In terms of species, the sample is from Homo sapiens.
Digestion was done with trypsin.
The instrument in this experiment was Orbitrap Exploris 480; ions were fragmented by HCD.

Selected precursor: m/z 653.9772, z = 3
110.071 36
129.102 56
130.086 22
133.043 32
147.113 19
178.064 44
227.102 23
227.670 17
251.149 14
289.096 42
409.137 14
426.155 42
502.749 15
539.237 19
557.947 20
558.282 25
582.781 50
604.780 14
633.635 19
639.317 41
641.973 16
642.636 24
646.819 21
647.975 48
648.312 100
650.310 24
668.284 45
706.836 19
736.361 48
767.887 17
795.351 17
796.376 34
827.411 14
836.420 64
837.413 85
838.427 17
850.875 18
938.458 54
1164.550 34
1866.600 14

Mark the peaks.
- y1 +K, 147.11
- y6, 736.36
- y7 +T, 837.41
- y8 +T, 938.46
- y10 +PE, 1164.55
- y10 2+, 582.78
- y11 2+ +K, 646.82
- y13 2+ +LE, 767.89
- y14 2+ +H, 836.42
- y14 3+, 557.95
- b2 +C[+57.0215]Q, 289.10
- b3 +H, 426.16
- b4 +L, 539.24
- b5 +E, 668.28
- b6 +K, 796.38
- b12 2+, 706.84
- b14 2+ +C[+57.0215]Q, 850.88
- y1-H2O, 129.10
- y1-NH3, 130.09
- y14-H2O 2+, 827.41
- a1, 133.04
- p-H2O 3+, 647.98
- p-NH3 3+, 648.31
- internal-PE, 227.10
- internal-HL, 251.15
- imm H, 110.07
- y14 3+ isotope, 558.28

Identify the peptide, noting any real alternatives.
1. C[+57.0215]QHLEKPETTSTC[+57.0215]QLK 0.99